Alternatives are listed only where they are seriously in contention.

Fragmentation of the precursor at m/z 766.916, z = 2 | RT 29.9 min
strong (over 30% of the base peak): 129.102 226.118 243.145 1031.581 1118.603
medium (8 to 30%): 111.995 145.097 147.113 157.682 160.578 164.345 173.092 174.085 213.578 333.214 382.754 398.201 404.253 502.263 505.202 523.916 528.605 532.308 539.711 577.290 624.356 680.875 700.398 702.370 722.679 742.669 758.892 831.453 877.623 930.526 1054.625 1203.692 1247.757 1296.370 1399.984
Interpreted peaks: y1+ +K = 147.113 | y3+ +SV = 333.214 | y4+ +A = 404.253 | y5+ +Q = 532.308 | y8+ +EGI = 831.453 | y9+ +V = 930.526 | y10+ +T = 1031.581 | y11+ +S = 1118.603 | y13++ +NK = 680.875 | b2+ +TA = 173.092 | b5+ +NKS = 502.263 | b7+ +TV = 702.370 | y1-H2O+ = 129.102 | b4-NH3+ = 398.201 | a2+ = 145.097 | internal NK = 243.145
Top candidate: TANKSTVEGIQASVK 99%
Molecular formula: C64H113N19O24; Theoretical neutral mass: 1531.8206 Da; Share of listed intensity explained: 63%; Source protein: Vinculin (VCL, P18206); Protein's organism: Homo sapiens; Precursor neutral mass: 1531.817 Da

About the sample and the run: Organism(s): Homo sapiens. The spectra were recorded with HCD fragmentation.